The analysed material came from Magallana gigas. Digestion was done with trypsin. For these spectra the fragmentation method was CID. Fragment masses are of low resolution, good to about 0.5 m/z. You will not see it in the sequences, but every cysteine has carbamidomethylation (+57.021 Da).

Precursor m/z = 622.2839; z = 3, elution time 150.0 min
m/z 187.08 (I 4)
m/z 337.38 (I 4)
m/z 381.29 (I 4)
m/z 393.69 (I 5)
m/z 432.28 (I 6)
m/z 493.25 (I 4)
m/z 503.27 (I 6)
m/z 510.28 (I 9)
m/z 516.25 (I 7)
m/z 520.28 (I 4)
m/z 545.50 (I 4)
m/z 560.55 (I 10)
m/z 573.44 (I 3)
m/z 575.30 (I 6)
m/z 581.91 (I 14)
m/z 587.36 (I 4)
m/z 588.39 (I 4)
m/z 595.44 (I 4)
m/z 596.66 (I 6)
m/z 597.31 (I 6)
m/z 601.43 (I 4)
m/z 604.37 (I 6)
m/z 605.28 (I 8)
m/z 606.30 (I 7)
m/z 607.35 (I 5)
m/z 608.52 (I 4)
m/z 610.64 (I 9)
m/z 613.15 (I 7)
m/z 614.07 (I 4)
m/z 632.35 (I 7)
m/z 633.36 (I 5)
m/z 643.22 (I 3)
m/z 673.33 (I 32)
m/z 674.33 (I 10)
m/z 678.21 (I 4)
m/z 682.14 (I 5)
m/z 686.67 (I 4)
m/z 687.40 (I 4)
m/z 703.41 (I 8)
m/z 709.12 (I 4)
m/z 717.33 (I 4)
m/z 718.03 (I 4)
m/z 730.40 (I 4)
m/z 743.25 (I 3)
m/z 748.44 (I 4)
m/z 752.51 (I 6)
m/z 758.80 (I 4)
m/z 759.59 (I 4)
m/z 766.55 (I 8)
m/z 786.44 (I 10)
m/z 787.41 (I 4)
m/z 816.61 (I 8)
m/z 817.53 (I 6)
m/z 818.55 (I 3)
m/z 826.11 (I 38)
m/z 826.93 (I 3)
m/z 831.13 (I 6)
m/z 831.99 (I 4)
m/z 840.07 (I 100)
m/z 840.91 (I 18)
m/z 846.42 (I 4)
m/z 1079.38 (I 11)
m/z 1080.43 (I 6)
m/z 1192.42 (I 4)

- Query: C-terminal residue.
  K, lysine.

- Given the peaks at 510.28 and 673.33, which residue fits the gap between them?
  The step is 163.05; tyrosine (Y) has residue mass 163.06 and matches it.

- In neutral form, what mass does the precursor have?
  By the relation M = (m/z − 1.00728) × 3, M is 1863.830 Da.

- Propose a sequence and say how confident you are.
  DVFMLNDDELYESFK - 0.99

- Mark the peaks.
  826.11  y13++
673.33  y5
1079.38  b9
786.44  y6
674.33  y5 isotope
510.28  y4
703.41  b6-NH3
752.51  y12++
1080.43  b9 isotope
393.69  y6++
187.08  a2
381.29  y3
787.41  y6 isotope
573.44  y9++

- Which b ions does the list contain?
  b9.

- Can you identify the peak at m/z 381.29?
  m/z 381.29 = y3; the last 3 residues (SFK), charge 1+.

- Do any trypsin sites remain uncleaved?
  No missed cleavages.

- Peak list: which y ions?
  y3, y4, y5, y6, y9, y12 and y13.